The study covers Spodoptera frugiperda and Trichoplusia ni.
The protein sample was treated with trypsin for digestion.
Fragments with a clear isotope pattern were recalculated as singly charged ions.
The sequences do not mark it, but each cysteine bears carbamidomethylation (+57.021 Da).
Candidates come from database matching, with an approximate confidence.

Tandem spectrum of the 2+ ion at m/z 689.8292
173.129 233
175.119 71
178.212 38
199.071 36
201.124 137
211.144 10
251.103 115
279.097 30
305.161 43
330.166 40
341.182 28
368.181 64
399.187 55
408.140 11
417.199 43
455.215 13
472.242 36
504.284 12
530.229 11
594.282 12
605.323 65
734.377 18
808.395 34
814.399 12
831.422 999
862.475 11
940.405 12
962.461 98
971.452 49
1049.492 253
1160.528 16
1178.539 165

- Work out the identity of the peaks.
  175.119: y_1; 504.284: y_4; 605.323: y_5; 734.377: y_6; 831.422: y_7; 962.461: y_8; 1049.492: y_9; 1178.539: y_10; 201.124: b_2; 330.166: b_3; 417.199: b_4; 814.399: y_7-NH3; 1160.528: y_10-H2O; 399.187: b_4-H2O; 530.229: b_5-H2O; 173.129: a_2

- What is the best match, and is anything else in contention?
  SLESMPETSLER [99%]

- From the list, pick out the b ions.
  b2, b3 and b4.

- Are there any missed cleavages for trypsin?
  There are none.